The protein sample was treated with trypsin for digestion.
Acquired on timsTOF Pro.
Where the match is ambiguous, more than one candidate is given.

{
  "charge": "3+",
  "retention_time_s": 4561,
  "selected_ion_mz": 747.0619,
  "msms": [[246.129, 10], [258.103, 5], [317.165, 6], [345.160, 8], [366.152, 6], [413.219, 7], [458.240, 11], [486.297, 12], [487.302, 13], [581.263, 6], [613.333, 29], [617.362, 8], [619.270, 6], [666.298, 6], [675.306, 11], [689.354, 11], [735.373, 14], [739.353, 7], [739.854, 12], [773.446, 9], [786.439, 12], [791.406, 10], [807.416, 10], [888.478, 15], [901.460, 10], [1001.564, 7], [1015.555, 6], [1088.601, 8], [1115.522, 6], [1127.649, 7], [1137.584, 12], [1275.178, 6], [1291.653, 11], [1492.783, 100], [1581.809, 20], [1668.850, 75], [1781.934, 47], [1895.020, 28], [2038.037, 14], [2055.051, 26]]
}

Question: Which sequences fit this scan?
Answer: IAC[Carbamidomethyl]LISIEGGHSIDSSLPTLR, probability 0.99

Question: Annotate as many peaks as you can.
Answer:
486.30: y4
773.45: y7
888.48: y8
1001.56: y9
1088.60: y10
613.33: y11²⁺
1581.81: y15
791.41: y15²⁺
1668.85: y16
1781.93: y17
1895.02: y18
2055.05: y19
345.16: b3
458.24: b4
2038.04: y19-NH3
317.17: a3

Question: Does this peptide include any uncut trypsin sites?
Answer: None.

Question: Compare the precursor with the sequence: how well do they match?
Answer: -1.8 ppm, based on a calculated m/z of 747.0632.